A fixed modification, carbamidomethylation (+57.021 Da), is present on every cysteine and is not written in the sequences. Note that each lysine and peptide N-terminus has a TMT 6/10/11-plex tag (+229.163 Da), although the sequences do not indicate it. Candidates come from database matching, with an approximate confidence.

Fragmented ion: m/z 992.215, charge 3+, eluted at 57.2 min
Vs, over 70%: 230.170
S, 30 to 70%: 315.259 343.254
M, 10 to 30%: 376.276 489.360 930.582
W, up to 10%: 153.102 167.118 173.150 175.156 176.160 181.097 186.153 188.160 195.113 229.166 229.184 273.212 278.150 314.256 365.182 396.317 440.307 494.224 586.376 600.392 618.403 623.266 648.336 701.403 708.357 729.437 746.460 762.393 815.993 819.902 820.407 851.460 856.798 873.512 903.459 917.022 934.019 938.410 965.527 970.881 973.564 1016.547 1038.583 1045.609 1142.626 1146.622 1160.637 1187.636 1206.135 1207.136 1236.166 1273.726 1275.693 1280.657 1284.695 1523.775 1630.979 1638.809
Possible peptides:
  LPPM[Oxidation]SEELSDKIDDLAQEIK [99%]
Modifications: oxidation on M4
Formula: C122[13C]12H223N26[15N]3O43S
Organism: Mus musculus
Observed mass: 2973.623 Da
Stretches of unproven order: P3-E7, L15-A16
Matched peaks:
230.170  intact tag
343.254  b1
315.259  a1
376.276  y1
489.360  y2
930.582  y6
815.993  y10++
1045.609  y7
618.403  y3
746.460  y4
970.881  p-CH4SO+++
701.403  internal DKID
917.022  y12++
1160.637  y8
440.307  b2
973.564  y13++
586.376  internal DKI
729.437  y4-NH3
1280.657  b10-CH4SO
1630.979  y10
195.113  internal PP
873.512  y11++
851.460  b11++
600.392  y3-H2O
167.118  internal PP-CO
1273.726  y9
1142.626  y8-H2O

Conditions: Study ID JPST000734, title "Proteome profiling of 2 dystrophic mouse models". Taxonomy: Mus musculus. The sample: strain: C57BL/6 background; material: tibialis anterior muscle; health: mixed: healthy and Duchenne muscular dystrophy models; time: 80 weeks of age; multiplexed genotypes: wild type, mdx, mdx52 (3 mice each); fraction: IEF fraction 23. Peptides were produced with trypsin as the protease. Run on Q Exactive, fragmented with HCD.